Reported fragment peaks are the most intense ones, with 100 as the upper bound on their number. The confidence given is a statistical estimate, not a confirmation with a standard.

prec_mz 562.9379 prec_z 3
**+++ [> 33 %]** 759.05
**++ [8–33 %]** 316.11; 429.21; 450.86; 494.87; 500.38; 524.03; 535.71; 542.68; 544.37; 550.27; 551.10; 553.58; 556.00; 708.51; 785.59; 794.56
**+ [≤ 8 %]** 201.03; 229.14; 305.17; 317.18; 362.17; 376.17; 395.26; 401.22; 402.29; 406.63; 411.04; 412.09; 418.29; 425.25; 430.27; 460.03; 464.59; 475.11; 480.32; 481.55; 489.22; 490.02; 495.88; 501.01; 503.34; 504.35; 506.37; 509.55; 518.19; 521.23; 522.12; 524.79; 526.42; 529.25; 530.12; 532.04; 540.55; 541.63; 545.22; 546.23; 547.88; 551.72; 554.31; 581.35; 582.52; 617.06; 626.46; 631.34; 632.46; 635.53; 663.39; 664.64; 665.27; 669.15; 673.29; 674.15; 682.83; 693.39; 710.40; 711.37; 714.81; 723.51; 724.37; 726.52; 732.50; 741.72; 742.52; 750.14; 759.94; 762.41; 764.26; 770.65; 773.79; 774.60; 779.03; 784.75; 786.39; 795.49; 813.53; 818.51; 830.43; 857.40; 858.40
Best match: VATSRDEAM(+15.99)EYLSAK (confidence 0.99)
Calculated mass: 1685.7931 Da
Error: -0.7 ppm
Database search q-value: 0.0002
Measured neutral mass: 1685.792 Da
Marked peaks:
316.11 → b6²⁺
401.22 → y4-NH3
429.21 → y7²⁺
489.22 → b9²⁺
553.58 → b10²⁺
581.35 → y5
582.52 → y5+i
708.51 → y12²⁺
710.40 → y6
711.37 → y6+i
759.05 → y13²⁺
785.59 → y14-H2O²⁺
794.56 → y14²⁺

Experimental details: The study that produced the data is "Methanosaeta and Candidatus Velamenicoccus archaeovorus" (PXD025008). Recorded for this sample: run type: fraction series; organism: Methanosaeta and Candidatus Velamenicoccus archaeovorus (enrichment culture); material: cells; medium: methanogenic medium with limonene as carbon source; extract: 10 000 S pellet (10kS cells); fraction: gel slice 01. Protein digestion was performed with trypsin. MS2 spectra: CID, acquired on LTQ Orbitrap Velos. Fragment tolerance: 0.5 m/z.